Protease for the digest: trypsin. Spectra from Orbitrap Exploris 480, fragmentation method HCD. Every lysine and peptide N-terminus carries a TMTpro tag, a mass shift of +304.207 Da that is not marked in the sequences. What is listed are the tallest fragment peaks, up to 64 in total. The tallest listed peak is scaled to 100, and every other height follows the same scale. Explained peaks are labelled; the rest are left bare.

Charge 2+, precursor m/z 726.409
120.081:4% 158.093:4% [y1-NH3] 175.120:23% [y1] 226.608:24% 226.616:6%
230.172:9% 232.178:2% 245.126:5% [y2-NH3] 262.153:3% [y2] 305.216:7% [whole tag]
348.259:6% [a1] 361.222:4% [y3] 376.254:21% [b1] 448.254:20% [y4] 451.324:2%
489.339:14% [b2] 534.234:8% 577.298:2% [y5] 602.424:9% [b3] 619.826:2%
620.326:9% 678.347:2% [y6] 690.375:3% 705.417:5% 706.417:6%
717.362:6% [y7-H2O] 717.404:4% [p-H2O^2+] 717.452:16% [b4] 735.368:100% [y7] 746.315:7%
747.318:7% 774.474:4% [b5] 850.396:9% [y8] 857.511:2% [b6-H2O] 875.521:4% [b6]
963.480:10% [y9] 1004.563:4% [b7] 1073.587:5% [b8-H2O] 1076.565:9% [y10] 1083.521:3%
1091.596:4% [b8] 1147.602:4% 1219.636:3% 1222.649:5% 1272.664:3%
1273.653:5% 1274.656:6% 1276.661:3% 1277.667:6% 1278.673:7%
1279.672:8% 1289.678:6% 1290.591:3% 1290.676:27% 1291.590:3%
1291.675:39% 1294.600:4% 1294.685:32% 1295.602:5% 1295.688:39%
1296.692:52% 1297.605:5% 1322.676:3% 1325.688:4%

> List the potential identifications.
AIIDGTESVSR
Confidence: very high

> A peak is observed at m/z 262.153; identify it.
m/z 262.153 = y2; the last 2 residues (SR), charge 1+.